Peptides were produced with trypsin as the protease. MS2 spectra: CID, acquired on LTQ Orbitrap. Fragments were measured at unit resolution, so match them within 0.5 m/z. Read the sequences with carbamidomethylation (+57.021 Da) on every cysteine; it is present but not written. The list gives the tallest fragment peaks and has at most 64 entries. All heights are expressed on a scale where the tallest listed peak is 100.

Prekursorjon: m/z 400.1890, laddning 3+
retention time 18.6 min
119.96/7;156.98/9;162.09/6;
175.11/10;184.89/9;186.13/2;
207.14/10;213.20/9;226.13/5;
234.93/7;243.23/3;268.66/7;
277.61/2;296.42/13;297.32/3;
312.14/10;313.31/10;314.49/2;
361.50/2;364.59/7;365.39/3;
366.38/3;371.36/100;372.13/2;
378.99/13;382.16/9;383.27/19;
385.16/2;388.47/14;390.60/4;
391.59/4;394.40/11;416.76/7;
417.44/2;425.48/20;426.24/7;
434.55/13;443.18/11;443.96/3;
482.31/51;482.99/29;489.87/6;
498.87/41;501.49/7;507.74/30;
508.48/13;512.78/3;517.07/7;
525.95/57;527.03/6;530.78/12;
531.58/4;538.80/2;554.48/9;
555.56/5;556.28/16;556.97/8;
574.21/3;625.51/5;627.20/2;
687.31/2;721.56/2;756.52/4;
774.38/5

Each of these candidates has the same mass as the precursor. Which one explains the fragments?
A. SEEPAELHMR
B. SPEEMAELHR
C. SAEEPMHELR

B. The b and y ion matches total 6 for A, 19 for B and 7 for C.

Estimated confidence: very high
Assigned peaks: 175.11 y1, 312.14 y2, 756.52 y6, 507.74 y8^2, 556.28 y9^2, 371.36 y9^3, 574.21 b5, 774.38 b7, 512.78 b9^2, 498.87 y8-18^2, 378.99 y6^2 or b7-18^2, 443.18 b4 or y7^2, 394.40 parent-18^3